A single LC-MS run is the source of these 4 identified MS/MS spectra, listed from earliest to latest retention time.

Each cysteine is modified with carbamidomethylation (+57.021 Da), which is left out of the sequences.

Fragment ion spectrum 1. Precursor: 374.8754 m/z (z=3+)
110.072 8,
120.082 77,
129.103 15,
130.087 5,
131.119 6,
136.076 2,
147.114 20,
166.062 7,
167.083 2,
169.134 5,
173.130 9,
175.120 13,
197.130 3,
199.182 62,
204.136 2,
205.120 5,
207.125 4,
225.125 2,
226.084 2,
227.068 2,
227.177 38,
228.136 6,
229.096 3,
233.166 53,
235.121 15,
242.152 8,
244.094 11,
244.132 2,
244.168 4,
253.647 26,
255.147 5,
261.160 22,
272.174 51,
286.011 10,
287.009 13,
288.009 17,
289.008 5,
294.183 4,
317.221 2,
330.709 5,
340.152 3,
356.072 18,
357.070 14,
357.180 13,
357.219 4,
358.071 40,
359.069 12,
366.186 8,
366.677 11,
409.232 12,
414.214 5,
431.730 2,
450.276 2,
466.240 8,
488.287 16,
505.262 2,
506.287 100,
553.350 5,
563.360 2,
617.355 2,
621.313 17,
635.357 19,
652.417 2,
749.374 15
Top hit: LFLQDPHPR (secure)
Modified residues: none
Mass error: +5.5 ppm
Peak identities: 175.120 -> y1+, 272.174 -> y2+, 409.232 -> y3+, 205.120 -> y3++, 506.287 -> y4+, 253.647 -> y4++, 621.313 -> y5+, 749.374 -> y6+, 431.730 -> y7++, 505.262 -> y8++, 261.160 -> b2+, 255.147 -> y2-NH3+, 366.186 -> y6-H2O++, 366.677 -> y6-NH3++, 466.240 -> b8-NH3++, 233.166 -> a2+, 207.125 -> int. PH-CO, 235.121 -> int. PH, 242.152 -> int. LQ, 244.094 -> int. QD, 357.180 -> int. LQD, 110.072 -> Imm-H, 120.082 -> Imm-F

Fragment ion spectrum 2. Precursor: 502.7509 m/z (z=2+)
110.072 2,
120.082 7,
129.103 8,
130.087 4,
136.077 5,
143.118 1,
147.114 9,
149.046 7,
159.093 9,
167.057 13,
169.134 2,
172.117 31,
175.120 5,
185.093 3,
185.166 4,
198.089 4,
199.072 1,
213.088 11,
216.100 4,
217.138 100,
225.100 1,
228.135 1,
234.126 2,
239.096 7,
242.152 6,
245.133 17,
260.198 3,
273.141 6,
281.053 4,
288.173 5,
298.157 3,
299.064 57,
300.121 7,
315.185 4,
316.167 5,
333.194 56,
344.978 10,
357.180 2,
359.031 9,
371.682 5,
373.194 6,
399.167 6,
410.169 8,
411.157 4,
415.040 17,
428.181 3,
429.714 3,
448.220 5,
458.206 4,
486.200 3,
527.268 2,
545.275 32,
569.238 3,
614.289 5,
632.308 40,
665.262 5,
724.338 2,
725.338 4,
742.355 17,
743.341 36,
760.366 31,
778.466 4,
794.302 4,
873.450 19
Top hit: MLQSPDWK (secure)
Modified residues: none
Mass error: +7.5 ppm
Protein: Ran-binding protein 6 (RANBP6, O60518)
Residues: 374-381
Protein's organism: Homo sapiens
Peak identities: 147.114 -> y1+, 333.194 -> y2+, 448.220 -> y3+, 545.275 -> y4+, 273.141 -> y4++, 632.308 -> y5+, 760.366 -> y6+, 873.450 -> y7+, 245.133 -> b2+, 373.194 -> b3+, 129.103 -> y1-H2O+, 130.087 -> y1-NH3+, 315.185 -> y2-H2O+, 316.167 -> y2-NH3+, 527.268 -> y4-H2O+, 742.355 -> y6-H2O+, 743.341 -> y6-NH3+, 371.682 -> y6-H2O++, 217.138 -> a2+, 185.093 -> int. SP, 198.089 -> int. QS-H2O, 213.088 -> int. PD, 216.100 -> int. QS, 242.152 -> int. LQ, 300.121 -> int. SPD, 399.167 -> int. PDW, 428.181 -> int. QSPD, 486.200 -> int. SPDW, 159.093 -> Imm-W

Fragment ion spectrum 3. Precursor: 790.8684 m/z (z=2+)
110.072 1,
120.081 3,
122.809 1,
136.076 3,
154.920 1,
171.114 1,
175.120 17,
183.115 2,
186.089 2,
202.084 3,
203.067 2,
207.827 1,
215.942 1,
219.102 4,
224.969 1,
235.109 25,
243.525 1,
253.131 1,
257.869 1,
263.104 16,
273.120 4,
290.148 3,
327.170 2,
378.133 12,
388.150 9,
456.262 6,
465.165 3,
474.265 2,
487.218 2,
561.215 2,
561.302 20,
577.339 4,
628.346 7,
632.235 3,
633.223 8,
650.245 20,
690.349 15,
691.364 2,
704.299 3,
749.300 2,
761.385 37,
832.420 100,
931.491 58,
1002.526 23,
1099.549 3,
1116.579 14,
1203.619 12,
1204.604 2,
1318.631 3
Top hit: DFDSNAVAAESALDR (secure)
Modified residues: none
Mass error: +6.8 ppm
Protein: Ran-binding protein 6 (RANBP6, O60518)
Residues: 339-353
Protein's organism: Homo sapiens
Peak identities: 175.120 -> y1+, 290.148 -> y2+, 474.265 -> y4+, 561.302 -> y5+, 690.349 -> y6+, 761.385 -> y7+, 832.420 -> y8+, 931.491 -> y9+, 1002.526 -> y10+, 1116.579 -> y11+, 1318.631 -> y13+, 263.104 -> b2+, 378.133 -> b3+, 465.165 -> b4+, 650.245 -> b6+, 273.120 -> y2-NH3+, 456.262 -> y4-H2O+, 1099.549 -> y11-NH3+, 632.235 -> b6-H2O+, 633.223 -> b6-NH3+, 235.109 -> a2+, 171.114 -> int. AV, 186.089 -> int. NA, 202.084 -> int. SN, 203.067 -> int. DS, 388.150 -> int. DSNA, 120.081 -> Imm-F

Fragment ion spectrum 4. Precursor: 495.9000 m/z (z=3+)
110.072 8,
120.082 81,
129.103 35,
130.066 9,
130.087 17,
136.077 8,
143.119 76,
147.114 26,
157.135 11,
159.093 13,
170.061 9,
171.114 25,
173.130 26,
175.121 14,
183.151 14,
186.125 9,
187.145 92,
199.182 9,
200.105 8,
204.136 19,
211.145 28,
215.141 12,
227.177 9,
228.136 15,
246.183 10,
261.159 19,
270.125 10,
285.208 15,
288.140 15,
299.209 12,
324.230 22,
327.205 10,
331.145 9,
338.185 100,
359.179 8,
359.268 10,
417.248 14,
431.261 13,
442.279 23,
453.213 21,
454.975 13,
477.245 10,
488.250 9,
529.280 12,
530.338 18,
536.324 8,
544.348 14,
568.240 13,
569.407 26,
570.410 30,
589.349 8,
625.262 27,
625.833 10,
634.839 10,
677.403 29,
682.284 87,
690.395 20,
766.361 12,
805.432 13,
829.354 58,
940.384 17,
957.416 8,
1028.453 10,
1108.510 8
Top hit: GLGVMAQFGGDDYR (secure)
Modified residues: none
Mass error: +4.3 ppm
Protein: Ran-binding protein 6 (RANBP6, O60518)
Residues: 936-949
Protein's organism: Homo sapiens
Peak identities: 175.121 -> y1+, 338.185 -> y2+, 453.213 -> y3+, 568.240 -> y4+, 625.262 -> y5+, 682.284 -> y6+, 829.354 -> y7+, 957.416 -> y8+, 1028.453 -> y9+, 171.114 -> b2+, 228.136 -> b3+, 327.205 -> b4+, 529.280 -> b6+, 940.384 -> y8-NH3+, 143.119 -> a2+, 299.209 -> a4+, 200.105 -> int. AQ, 288.140 -> int. GVM, 331.145 -> int. MAQ, 359.179 -> int. GVMA, 120.082 -> Imm-F, 136.077 -> Imm-Y

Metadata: This sample is of Homo sapiens origin. The data were collected using HCD fragmentation.